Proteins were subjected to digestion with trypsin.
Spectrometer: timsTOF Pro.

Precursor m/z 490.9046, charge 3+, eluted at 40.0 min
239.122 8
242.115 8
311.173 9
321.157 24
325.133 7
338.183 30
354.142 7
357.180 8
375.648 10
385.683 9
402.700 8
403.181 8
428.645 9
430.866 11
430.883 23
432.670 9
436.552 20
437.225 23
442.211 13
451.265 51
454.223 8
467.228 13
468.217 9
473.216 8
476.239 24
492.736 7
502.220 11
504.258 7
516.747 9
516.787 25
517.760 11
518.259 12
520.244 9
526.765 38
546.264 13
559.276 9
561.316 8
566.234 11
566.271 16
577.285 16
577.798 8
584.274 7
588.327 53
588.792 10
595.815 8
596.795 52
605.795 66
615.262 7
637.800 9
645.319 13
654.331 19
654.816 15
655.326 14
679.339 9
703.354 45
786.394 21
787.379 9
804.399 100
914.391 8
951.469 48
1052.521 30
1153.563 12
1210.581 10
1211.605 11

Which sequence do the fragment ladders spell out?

With m/z 490.9046 and charge 3+, the precursor has a neutral mass of 1469.692 Da.

y series read C-terminus first; origin at water plus a proton (19.018):
y2 338.183: +319.165 = tentatively R + Y, order unknown
y3 451.265: +113.082 = L/I
y4 588.327: +137.062 = H
y5 703.354: +115.027 = D
y6 804.399: +101.045 = T
y7 951.469: +147.070 = F
y8 1052.521: +101.052 = T
y9 1153.563: +101.042 = T
y10 1210.581: +57.018 = G
Step from the final y ion to the whole peptide (MH+): 260.12 = tentatively L/I + M(+15.99), or P + Y, order unknown

These singly charged ions give only part of the sequence: [260.12]GTTFTDHL[319.165]. Mass does not tell L from I, so L stands for either.

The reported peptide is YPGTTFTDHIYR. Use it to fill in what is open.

YP weighs 260.116, for the gap of 260.12.
YR weighs 319.164, for the gap of 319.165.
The whole peptide comes to 1469.694 Da, against 1469.692 measured.

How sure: 0.99
Peak assignments:
| m/z | ion |
|---|---|
| 321.157 | y2-NH3 |
| 338.183 | y2 |
| 354.142 | internal-TDH |
| 357.180 | internal-PGTT |
| 402.700 | y6^2+ |
| 436.552 | y11^3+ |
| 451.265 | y3 |
| 467.228 | y7-H2O^2+ |
| 476.239 | y7^2+ |
| 517.760 | y8-H2O^2+ |
| 518.259 | y8-H2O^2+ M+1 |
| 520.244 | b5 |
| 526.765 | y8^2+ |
| 577.285 | y9^2+ |
| 588.327 | y4 |
| 596.795 | y10-H2O^2+ |
| 605.795 | y10^2+ |
| 645.319 | y11-H2O^2+ |
| 654.331 | y11^2+ |
| 703.354 | y5 |
| 786.394 | y6-H2O |
| 787.379 | y6-NH3 |
| 804.399 | y6 |
| 951.469 | y7 |
| 1052.521 | y8 |
| 1153.563 | y9 |
| 1210.581 | y10 |